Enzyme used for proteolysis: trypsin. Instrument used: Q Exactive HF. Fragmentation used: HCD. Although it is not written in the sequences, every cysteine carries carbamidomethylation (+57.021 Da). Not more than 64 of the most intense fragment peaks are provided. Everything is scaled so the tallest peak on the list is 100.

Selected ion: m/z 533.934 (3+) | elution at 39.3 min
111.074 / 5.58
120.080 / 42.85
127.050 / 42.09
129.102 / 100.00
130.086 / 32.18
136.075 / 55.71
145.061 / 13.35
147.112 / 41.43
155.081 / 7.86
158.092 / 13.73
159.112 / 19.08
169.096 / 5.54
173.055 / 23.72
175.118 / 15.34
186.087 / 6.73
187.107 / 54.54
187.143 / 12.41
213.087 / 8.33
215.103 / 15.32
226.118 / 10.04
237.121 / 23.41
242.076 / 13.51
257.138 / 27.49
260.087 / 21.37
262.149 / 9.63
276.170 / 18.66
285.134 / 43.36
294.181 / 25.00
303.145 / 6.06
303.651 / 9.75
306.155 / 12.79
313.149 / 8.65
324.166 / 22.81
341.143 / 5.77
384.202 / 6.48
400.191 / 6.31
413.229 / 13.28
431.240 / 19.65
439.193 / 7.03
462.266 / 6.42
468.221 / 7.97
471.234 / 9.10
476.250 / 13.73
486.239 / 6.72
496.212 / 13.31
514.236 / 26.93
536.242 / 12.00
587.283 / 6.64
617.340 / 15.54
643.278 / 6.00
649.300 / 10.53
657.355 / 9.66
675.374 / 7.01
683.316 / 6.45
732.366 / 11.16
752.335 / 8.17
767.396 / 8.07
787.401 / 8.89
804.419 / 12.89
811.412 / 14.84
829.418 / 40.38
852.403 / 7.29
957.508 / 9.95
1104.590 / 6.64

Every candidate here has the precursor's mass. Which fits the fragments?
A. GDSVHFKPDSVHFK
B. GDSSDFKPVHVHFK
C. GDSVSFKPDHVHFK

GDSVHFKPDSVHFK, option A.

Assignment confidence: secure
Identified fragments: immonium F = 120.080 | y1-H2O = 129.102 | y1-NH3 = 130.086 | a2 = 145.061 | y1 = 147.112 | b2 = 173.055 | b3-H2O = 242.076 | b3 = 260.087 | y2-H2O = 276.170 | y2 = 294.181 | SVH-H2O internal = 306.155 | SVH internal = 324.166 | b4-H2O = 341.143 | VHF internal = 384.202 | y3-H2O = 413.229 | y3 = 431.240 | DSVH internal = 439.193 | a5 = 468.221 | SVHF internal = 471.234 | b5 = 496.212 | PDSVH internal = 536.242 | y5 = 617.340 | b6 = 643.278 | PDSVHF internal = 683.316 | y6 = 732.366 | y7-H2O = 811.412 | y7 = 829.418 | y8 = 957.508 | y9 = 1104.590